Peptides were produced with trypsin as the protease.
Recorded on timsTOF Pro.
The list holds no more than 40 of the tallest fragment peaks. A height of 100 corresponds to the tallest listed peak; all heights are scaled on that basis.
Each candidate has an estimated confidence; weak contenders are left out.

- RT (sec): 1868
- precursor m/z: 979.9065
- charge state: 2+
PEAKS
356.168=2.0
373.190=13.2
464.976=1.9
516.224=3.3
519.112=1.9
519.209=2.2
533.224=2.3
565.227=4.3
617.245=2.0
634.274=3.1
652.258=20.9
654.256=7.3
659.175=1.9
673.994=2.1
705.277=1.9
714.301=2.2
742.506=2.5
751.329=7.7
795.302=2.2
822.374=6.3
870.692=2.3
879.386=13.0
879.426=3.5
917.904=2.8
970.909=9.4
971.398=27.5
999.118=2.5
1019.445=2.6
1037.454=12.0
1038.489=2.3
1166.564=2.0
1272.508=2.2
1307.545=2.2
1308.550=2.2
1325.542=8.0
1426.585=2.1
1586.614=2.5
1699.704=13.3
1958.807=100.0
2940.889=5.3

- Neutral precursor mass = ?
  The value is 1957.798 Da, the product of (m/z − 1.00728) and 2.

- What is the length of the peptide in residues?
  A total of 17 residues.

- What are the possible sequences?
    QMLC[Carbamidomethyl]TC[Carbamidomethyl]QGTGAVSC[Carbamidomethyl]EEK 0.99

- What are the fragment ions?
  1958.807 = precursor | 971.398 = precursor-NH3++ | 652.258 = y5 | 1699.704 = y15 | 373.190 = b3 | 879.386 = y8 | 1037.454 = y10 | 970.909 = precursor-H2O++ | 1325.542 = y12 | 751.329 = y6 | 822.374 = y7 | 565.227 = y4 | 634.274 = b5 | 1019.445 = y10-H2O | 1586.614 = y14 | 533.224 = b4 | 1308.550 = b12 iso1 | 1307.545 = b12 | 1426.585 = y13 | 356.168 = b3-NH3 | 617.245 = b5-NH3 | 705.277 = y13-NH3++

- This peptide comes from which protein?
  Fibronectin (LOC110528732, A0A8K9XWQ9, Oncorhynchus mykiss), residues 337 to 353; it is shared, with other genes numbering 3.